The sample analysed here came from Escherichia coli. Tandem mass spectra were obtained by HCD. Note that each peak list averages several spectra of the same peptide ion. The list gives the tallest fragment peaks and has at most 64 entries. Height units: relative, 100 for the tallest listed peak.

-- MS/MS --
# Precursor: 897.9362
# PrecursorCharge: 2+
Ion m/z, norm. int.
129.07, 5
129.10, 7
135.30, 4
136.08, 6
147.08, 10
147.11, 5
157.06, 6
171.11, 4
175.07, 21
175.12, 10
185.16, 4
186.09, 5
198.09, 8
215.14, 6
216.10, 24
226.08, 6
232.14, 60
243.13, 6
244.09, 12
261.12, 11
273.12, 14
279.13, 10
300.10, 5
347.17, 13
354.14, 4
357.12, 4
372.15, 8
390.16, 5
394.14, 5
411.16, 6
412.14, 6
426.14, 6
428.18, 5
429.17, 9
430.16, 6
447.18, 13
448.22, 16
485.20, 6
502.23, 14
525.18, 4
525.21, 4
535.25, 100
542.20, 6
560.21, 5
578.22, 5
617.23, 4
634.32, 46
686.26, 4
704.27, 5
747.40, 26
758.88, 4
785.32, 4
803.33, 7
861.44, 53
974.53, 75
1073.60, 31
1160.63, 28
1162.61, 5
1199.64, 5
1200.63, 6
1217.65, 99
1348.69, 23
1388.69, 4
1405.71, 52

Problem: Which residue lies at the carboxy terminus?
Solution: R = arginine.

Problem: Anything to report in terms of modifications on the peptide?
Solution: Nope.

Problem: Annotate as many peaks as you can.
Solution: [(175.12, "y1 +R"), (232.14, "y2 +G"), (347.17, "y3 +D"), (448.22, "y4 +T"), (535.25, "y5 +S"), (634.32, "y6 +V"), (747.40, "y7 +L"), (861.44, "y8 +N"), (974.53, "y9 +L"), (1073.60, "y10 +V"), (1160.63, "y11 +S"), (1217.65, "y12 +G"), (1348.69, "y13 +M"), (1405.71, "y14 +G"), (175.07, "b2 +SS"), (390.16, "b4 +SQ"), (447.18, "b5 +G"), (578.22, "b6 +M"), (1199.64, "y12-H2O"), (1388.69, "y14-NH3"), (157.06, "b2-H2O"), (244.09, "b3-H2O"), (372.15, "b4-H2O"), (429.17, "b5-H2O"), (430.16, "b5-NH3"), (560.21, "b6-H2O"), (617.23, "b7-H2O"), (704.27, "b8-H2O"), (803.33, "b9-H2O"), (147.08, "a2"), (186.09, "internal QG"), (198.09, "internal SQ-H2O"), (216.10, "internal SQ"), (273.12, "internal SQG"), (1200.63, "y12-H2O+i")]

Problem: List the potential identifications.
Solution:
  SSSQGMGSVLNLVSTDGR [99%]